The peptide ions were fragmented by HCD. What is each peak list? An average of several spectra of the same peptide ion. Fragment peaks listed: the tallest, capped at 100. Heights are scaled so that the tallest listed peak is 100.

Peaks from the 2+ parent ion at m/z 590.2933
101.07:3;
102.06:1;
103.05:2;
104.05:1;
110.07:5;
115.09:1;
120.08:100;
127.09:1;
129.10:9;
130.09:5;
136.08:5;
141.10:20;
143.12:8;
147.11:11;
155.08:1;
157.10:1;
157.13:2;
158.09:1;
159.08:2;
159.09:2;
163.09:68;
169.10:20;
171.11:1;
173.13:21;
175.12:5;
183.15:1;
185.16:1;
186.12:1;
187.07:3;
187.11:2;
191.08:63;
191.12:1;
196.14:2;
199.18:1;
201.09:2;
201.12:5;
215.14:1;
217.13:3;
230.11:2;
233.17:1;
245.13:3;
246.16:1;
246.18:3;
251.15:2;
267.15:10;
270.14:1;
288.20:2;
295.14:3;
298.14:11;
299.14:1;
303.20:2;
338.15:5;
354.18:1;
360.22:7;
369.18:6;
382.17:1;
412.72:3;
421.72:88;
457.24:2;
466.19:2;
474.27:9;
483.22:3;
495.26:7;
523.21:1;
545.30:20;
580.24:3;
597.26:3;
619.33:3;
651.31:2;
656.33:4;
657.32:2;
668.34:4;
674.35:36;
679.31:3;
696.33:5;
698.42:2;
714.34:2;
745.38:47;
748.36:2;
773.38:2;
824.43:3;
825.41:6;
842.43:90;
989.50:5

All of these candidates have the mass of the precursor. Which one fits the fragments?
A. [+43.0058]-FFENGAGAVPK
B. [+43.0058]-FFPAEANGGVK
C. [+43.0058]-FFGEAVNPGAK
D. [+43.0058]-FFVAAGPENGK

Selected: B, [+43.0058]-FFPAEANGGVK.

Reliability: 99%
Peaks accounted for:
immonium E	102.06
immonium F	120.08
y1-H2O	129.10
y1-NH3	130.09
internal PA-CO	141.10
y1	147.11
internal GV	157.10
a1	163.09
internal PA	169.10
b1	191.08
internal AE	201.09
internal FP-CO	217.13
internal FP	245.13
y2	246.18
internal PAE	298.14
internal PAE isotope	299.14
y3	303.20
b2	338.15
y4	360.22
internal PAEA	369.18
y9-H2O++	412.72
y9++	421.72
y5-NH3	457.24
y5	474.27
internal PAEAN	483.22
y10++	495.26
y6	545.30
y7-H2O	656.33
y7-NH3	657.32
y7	674.35
y8	745.38
y9-H2O	824.43
y9-NH3	825.41
y9	842.43
y10	989.50